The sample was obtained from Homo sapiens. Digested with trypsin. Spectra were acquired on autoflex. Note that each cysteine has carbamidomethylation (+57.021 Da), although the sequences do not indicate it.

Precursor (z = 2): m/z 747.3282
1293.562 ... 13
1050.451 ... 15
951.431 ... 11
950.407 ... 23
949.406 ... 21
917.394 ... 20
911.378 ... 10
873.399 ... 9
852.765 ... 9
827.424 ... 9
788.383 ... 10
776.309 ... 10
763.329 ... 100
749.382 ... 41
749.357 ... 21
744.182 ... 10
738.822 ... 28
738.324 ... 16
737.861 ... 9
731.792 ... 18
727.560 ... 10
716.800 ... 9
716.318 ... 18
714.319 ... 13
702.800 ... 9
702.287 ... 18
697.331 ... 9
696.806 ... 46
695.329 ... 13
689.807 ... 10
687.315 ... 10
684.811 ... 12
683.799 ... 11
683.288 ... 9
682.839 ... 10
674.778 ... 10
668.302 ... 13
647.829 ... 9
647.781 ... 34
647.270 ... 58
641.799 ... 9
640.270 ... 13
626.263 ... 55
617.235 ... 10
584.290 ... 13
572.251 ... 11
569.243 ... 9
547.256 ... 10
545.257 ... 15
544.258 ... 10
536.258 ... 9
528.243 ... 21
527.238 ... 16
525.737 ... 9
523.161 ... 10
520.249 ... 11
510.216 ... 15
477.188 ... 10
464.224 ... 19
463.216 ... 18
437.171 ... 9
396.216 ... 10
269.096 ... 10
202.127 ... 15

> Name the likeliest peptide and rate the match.
#1 TVNETWHGSCFR (99%)

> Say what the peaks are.
- y6, 763.329
- y10^2+, 647.270
- y5, 626.263
- y11^2+, 696.806
- precursor-NH3^2+, 738.822
- y7 M+1, 950.407
- y7, 949.406
- b8^2+, 463.216
- precursor-H2O^2+, 738.324
- b5-H2O, 527.238
- b5, 545.257
- y8, 1050.451
- b6-NH3, 714.319
- y10, 1293.562
- y8^2+, 525.737
- y4, 569.243